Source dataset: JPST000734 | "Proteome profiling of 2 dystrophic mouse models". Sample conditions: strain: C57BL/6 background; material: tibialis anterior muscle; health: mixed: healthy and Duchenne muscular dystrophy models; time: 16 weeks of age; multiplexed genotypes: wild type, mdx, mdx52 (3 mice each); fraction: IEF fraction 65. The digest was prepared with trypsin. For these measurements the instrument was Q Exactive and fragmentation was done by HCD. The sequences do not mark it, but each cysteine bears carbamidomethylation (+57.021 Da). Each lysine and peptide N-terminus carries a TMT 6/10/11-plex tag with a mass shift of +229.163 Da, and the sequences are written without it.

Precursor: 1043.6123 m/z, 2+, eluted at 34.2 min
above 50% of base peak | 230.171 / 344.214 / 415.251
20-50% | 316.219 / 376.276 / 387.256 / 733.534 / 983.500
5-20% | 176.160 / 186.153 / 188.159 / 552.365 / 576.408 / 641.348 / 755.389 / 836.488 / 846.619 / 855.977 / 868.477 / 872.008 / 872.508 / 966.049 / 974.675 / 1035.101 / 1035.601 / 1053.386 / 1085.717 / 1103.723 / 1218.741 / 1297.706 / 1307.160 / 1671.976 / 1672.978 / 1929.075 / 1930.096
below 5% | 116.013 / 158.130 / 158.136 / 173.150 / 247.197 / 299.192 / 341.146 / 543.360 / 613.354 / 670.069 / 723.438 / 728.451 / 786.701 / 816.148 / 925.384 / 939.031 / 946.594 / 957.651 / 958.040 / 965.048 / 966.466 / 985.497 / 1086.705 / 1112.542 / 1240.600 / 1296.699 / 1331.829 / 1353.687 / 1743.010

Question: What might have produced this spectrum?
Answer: NAPENLDEQIKK
Probability correct: 99%

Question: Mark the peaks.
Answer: 376.276 (y1) | 733.534 (y2) | 846.619 (y3) | 974.675 (y4) | 1103.723 (y5) | 1218.741 (y6) | 1331.829 (y7) | 723.438 (y8++) | 1671.976 (y10) | 836.488 (y10++) | 1743.010 (y11) | 872.008 (y11++) | 344.214 (b1) | 415.251 (b2) | 641.348 (b4) | 755.389 (b5) | 868.477 (b6) | 983.500 (b7) | 1112.542 (b8) | 1240.600 (b9) | 1353.687 (b10) | 855.977 (b11++) | 957.651 (y4-NH3) | 1085.717 (y5-H2O) | 966.466 (b7-NH3) | 316.219 (a1) | 387.256 (a2) | 613.354 (a4) | 1035.101 (precursor-NH3++) | 341.146 (internal PEN) | 728.451 (internal EQIK) | 230.171 (whole tag) | 872.508 (y11++ 13C) | 1035.601 (precursor-NH3++ 13C) | 1672.978 (y10 13C)

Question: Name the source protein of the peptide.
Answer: Complex I assembly factor ACAD9, mitochondrial (Acad9, Q8JZN5), residues 593 to 604.

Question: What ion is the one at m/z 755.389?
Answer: You are looking at b5 at m/z 755.389, which corresponds to the first 5 residues (NAPEN), charge 1+.

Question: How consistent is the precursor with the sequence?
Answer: A theoretical m/z of 1043.6092 puts the error at +3.0 ppm.

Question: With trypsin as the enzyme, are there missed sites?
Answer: The count is 1, after K11.